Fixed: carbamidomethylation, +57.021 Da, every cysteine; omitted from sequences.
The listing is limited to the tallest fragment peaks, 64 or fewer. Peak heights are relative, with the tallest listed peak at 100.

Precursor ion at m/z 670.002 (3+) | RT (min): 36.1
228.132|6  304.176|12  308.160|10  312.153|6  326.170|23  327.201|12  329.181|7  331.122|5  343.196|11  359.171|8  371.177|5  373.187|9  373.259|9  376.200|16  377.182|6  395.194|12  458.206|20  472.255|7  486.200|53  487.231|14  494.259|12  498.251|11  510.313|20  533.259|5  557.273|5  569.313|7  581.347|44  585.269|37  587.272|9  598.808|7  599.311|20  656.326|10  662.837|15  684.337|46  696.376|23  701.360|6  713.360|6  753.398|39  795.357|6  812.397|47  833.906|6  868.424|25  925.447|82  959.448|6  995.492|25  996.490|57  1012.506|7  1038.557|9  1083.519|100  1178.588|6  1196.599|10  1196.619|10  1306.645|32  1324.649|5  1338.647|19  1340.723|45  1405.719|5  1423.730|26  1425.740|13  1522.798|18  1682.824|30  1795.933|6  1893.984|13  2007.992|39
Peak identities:
228.132  int VQ
308.160  b3-H2O
326.170  b3
327.201  int VVQ
329.181  int QLS
331.122  int SAGD
359.171  int CVV
373.187  int LCV
373.259  y3
458.206  a4
472.255  int LCVV
486.200  b4
487.231  int CVVQ
510.313  y4
533.259  y11-H2O 2+
557.273  a5
569.313  int PLCVV
581.347  y5
585.269  b5
598.808  y12 2+
599.311  y17 3+
662.837  y13 2+
684.337  b6
696.376  y6
753.398  y7
812.397  b7
868.424  y8
925.447  y9
995.492  b9-NH3
996.490  y10
1012.506  b9
1083.519  y11
1178.588  y12-H2O
1196.599  y12
1306.645  y13-H2O
1324.649  y13
1405.719  y14-H2O
1423.730  y14
1522.798  y15
1682.824  y16
2007.992  precursor
Proposed peptide: DPLCVVQLSAGDGDAHVVR
Probability: 0.98
Modified residues: only the fixed ones | Elemental formula: C84H138N26O29S | Calculated monoisotopic mass: 2006.9844 Da | Intensity explained: 79% | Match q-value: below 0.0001 | Source protein: Ribonuclease D (CCNA_03717, A0A0H3CFR3) | Position in protein: 35-53 | Observed mass: 2006.984 Da

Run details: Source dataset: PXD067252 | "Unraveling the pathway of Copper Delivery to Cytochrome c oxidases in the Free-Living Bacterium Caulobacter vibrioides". Taxonomy: Caulobacter vibrioides NA1000. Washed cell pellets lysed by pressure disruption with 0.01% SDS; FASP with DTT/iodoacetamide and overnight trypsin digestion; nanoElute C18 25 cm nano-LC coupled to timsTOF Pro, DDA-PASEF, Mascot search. Protease for the digest: trypsin. Note that the instrument was timsTOF Pro.